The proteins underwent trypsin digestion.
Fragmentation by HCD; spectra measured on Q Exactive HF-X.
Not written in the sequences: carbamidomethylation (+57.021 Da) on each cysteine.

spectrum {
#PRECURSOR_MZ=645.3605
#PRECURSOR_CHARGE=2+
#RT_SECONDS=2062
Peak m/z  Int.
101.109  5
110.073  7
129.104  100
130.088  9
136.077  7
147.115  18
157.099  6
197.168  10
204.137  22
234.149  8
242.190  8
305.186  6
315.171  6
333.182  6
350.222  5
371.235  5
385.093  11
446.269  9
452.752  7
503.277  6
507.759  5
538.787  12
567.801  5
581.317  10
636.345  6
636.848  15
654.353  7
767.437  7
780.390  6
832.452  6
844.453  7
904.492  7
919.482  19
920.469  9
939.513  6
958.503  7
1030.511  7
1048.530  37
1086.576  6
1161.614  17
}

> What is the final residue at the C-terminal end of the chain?
K, that is, lysine.

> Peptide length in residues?
12 amino acid residues.

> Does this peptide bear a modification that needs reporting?
None to report.

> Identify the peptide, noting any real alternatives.
KIESGSIELEGK
Estimated confidence: 99%

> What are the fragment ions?
mz,ion
101.109,a1
129.104,y1-H2O
130.088,y1-NH3
147.115,y1
204.137,y2
242.190,b2
315.171,y3-H2O
333.182,y3
371.235,b3
446.269,y4
581.317,y11++
636.848,precursor-NH3++
832.452,y8
844.453,b8
919.482,y9
1030.511,y10-H2O
1048.530,y10
1086.576,b10
1161.614,y11